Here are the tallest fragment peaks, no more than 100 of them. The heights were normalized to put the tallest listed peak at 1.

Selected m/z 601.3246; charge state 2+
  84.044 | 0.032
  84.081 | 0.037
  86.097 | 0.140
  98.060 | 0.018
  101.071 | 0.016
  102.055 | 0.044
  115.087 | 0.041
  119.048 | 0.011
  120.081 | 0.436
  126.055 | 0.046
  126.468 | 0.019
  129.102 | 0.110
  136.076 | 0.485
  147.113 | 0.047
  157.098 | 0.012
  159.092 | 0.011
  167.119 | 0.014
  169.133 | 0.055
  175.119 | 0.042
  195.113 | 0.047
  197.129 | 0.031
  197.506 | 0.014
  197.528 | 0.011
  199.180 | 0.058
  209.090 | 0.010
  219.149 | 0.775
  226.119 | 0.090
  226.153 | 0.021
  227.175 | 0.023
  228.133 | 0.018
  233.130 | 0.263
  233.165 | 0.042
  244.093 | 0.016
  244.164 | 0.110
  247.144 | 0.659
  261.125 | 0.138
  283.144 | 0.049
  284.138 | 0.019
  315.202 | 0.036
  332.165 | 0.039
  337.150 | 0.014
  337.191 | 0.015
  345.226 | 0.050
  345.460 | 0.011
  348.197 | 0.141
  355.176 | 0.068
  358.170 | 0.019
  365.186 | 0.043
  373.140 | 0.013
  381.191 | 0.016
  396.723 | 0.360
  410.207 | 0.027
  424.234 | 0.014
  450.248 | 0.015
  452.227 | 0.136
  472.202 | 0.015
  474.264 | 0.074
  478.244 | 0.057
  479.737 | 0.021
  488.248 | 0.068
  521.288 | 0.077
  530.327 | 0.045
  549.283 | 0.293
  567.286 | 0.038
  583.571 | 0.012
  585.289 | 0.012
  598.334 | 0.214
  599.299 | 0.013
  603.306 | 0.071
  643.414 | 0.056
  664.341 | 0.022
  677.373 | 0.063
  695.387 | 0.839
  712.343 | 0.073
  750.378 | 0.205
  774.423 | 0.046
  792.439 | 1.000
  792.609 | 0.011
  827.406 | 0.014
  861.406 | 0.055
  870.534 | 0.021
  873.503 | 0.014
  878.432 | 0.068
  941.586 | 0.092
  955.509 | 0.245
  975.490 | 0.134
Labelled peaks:
147.113	y1 +K
244.164	y2 +P
315.202	y3 +A
598.334	y5 +PW
695.387	y6 +P
348.197	y6++
792.439	y7 +P
396.723	y7++
955.509	y8 +Y
247.144	b2 +VF
410.207	b3 +Y
129.102	y1-H2O
226.153	y2-H2O
219.149	a2
167.119	int(PP-CO)
195.113	int(PP)
233.130	int(YP-CO)
261.125	int(YP)
284.138	int(PW)
355.176	int(PWA)
381.191	int(PPW)
452.227	int(PPWA)
478.244	int(PPPW)
549.283	int(PPPWA)
84.081	imm. K-NH3
120.081	imm. F
136.076	imm. Y
159.092	imm. W
Match: VFYPPPWAPK (confidence 99%)
Chemical formula: C63H84N12O12; Explained intensity: 73%; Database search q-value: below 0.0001; Organism: Sordaria macrospora; Observed mass: 1200.635 Da; Order not shown by the fragments: V1-F2, P6-W7
Looks chimeric with: LLEDAGVEPQFEEGIR (3+, m/z 601.30): y1 175.119, b2 227.175, y3 345.226, y4 474.264, b6 599.299, y5 603.306, y6 750.378, y7 878.432, y8 975.490

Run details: The sample was prepared from Sordaria macrospora. Digestion was done with trypsin.